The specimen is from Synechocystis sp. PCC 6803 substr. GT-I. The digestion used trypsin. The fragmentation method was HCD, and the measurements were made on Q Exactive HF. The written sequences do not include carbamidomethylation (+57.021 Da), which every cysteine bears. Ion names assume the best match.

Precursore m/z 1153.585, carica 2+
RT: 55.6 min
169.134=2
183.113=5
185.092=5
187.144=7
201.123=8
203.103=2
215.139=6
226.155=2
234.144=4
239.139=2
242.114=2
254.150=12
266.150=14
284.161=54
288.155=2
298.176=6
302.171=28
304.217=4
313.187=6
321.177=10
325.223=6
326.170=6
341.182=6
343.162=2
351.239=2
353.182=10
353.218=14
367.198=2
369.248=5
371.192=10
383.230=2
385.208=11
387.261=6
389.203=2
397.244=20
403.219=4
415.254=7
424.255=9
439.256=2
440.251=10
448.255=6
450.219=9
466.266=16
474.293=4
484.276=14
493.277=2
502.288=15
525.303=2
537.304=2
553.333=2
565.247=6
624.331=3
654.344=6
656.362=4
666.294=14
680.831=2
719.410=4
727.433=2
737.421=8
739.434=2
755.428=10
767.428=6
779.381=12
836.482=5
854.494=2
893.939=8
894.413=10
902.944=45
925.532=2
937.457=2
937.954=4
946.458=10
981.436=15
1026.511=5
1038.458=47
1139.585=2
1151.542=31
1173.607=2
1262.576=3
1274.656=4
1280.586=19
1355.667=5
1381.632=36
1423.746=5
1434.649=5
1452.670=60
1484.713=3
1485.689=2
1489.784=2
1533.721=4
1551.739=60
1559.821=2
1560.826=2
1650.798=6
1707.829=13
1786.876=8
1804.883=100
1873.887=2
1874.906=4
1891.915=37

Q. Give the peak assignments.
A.
234.144 → y_2 +SK
321.177 → y_3 +S
450.219 → y_4 +E
565.247 → y_5 +D
666.294 → y_6 +T
779.381 → y_7 +I
894.413 → y_8 +D
981.436 → y_9 +S
1038.458 → y_10 +G
1151.542 → y_11 +L
1280.586 → y_12 +E
1381.632 → y_13 +T
1452.670 → y_14 +A
1551.739 → y_15 +V
1650.798 → y_16 +V
1707.829 → y_17 +G
1804.883 → y_18 +P
902.944 → y_18++
1891.915 → y_19 +S
946.458 → y_19++
201.123 → b_2 +VT
302.171 → b_3 +T
415.254 → b_4 +I
502.288 → b_5 +S
656.362 → b_7 +PG
755.428 → b_8 +V
854.494 → b_9 +V
925.532 → b_10 +A
1262.576 → y_12-H2O
1434.649 → y_14-H2O
1533.721 → y_15-H2O
1786.876 → y_18-H2O
893.939 → y_18-H2O++
1873.887 → y_19-H2O
937.457 → y_19-H2O++
937.954 → y_19-NH3++
183.113 → b_2-H2O
284.161 → b_3-H2O
397.244 → b_4-H2O
484.276 → b_5-H2O
737.421 → b_8-H2O
836.482 → b_9-H2O
387.261 → a_4
474.293 → a_5
727.433 → a_8
185.092 → int SP
187.144 → int TI-CO
203.103 → int TT
215.139 → int TI
242.114 → int SPG
254.150 → int PGV
298.176 → int ISP
341.182 → int SPGV
353.218 → int PGVV
403.219 → int TTIS
424.255 → int PGVVA
525.303 → int PGVVAT
1874.906 → y_19-H2O isotope

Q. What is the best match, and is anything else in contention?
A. VTTISPGVVATELGSDITDESSK
Match confidence: confident
Alternative assignments: -

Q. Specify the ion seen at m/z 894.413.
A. Peak m/z 894.413 -> y_8: the last 8 residues (DITDESSK), charge 1+.

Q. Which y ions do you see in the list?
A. y2, y3, y4, y5, y6, y7, y8, y9, y10, y11, y12, y13, y14, y15, y16, y17, y18 and y19.